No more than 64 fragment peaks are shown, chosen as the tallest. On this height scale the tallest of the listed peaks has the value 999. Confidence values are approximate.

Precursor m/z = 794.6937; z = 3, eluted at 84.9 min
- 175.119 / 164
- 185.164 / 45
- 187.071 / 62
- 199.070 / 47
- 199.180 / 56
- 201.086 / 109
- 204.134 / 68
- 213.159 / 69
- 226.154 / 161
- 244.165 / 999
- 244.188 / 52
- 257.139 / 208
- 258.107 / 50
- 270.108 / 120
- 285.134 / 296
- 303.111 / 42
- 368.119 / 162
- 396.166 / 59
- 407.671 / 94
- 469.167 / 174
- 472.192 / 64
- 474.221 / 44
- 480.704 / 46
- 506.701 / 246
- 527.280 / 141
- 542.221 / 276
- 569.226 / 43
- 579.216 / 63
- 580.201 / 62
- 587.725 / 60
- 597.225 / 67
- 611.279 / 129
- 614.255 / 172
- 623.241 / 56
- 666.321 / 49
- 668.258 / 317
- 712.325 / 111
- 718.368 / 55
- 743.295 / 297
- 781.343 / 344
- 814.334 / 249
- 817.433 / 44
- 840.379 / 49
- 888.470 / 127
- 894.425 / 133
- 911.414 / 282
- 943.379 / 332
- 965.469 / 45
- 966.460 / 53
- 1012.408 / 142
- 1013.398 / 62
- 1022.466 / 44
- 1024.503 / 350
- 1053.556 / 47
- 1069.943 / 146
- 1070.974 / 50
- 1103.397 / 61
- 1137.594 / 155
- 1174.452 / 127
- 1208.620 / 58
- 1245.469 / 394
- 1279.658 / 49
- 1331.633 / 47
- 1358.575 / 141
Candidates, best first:
  HFEEAEAEC[Carbamidomethyl]AAILAQTHDDPK (prob. 99%)
Calculated monoisotopic mass: 2381.0594 Da | Mass error: -0.0 ppm | Backbone bonds with an ion: 15 of 20 | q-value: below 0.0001 | Protein: Glycine--tRNA ligase alpha subunit (glyQ, Q5LTQ8) | Protein's organism: Ruegeria pomeroyi | Precursor neutral mass: 2381.059 Da | Order taken from the database: H1-F2, E3-A5, P20-K21
Fragment assignments: y2 244.165, y4 474.221, y5 611.279, y6 712.325, y7 840.379, y8 911.414, y9 1024.503, y10 1137.594, y11 1208.620, y12 1279.658, b2 285.134, b5 614.255, b6 743.295, b7 814.334, b7++ 407.671, b8 943.379, b8++ 472.192, b9 1103.397, b10 1174.452, b10++ 587.725, b11 1245.469, b11++ 623.241, b12 1358.575, b19++ 1069.943, y2-H2O 226.154, b3-H2O 396.166, a2 257.139, internal-EA 201.086, internal-C[Carbamidomethyl]AA 303.111, internal-HDD 368.119, internal-THDD 469.167

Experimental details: Species listed for the study: Alteromonas macleodii and Ruegeria pomeroyi DSS-3. Conditions of this sample: strain: DSS-3; material: cells; medium: acetate. Enzyme: trypsin. Acquisition was done on Orbitrap Fusion.